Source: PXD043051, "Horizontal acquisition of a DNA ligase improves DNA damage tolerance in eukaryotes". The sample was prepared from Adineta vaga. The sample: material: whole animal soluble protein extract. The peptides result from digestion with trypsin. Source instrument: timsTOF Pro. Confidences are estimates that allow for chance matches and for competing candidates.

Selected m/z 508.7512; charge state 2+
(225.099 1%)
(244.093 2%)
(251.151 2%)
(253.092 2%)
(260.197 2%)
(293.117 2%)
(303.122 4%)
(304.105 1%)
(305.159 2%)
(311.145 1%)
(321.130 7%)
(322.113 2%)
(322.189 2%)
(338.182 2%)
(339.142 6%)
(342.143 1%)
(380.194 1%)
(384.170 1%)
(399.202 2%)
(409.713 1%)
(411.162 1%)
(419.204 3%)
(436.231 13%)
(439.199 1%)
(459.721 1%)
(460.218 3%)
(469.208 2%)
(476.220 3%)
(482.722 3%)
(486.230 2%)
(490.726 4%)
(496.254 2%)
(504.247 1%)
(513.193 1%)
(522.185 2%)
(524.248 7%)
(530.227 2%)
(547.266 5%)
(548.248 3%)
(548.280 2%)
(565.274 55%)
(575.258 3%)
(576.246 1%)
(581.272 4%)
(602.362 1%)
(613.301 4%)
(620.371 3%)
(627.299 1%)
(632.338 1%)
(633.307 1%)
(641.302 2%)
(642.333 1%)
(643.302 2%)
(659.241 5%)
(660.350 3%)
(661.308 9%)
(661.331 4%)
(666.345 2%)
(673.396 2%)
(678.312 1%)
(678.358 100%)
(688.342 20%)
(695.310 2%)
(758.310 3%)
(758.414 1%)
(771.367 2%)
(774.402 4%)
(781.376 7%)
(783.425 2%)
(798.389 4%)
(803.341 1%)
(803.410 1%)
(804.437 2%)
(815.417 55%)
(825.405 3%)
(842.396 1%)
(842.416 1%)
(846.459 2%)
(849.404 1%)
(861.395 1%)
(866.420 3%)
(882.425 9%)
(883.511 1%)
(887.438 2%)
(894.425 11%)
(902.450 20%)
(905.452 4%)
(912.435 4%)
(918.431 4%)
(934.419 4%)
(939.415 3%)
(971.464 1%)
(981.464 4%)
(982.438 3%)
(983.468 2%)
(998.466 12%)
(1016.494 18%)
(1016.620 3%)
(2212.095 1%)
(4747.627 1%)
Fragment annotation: 322.189 -> y2, 436.231 -> y3, 565.274 -> y4, 678.358 -> y5, 815.417 -> y6, 902.450 -> y7, 339.142 -> b3, 581.272 -> b5, 695.310 -> b6, 305.159 -> y2-17, 419.204 -> y3-17, 547.266 -> y4-18, 548.248 -> y4-17, 660.350 -> y5-18, 661.331 -> y5-17, 798.389 -> y6-17, 321.130 -> b3-18, 322.113 -> b3-17, 311.145 -> a3, 1016.494 -> p, 225.099 -> int SH, 244.093 -> int EN, 251.151 -> int HL, 338.182 -> int SHL, 380.194 -> int HLE, 504.247 -> int LENF
Putative IDs:
- NSHLENFR	99%
PTMs: none | Calculated monoisotopic mass: 1015.4835 Da | Precursor neutral mass: 1015.488 Da | Residues the ladder does not order: F7-R8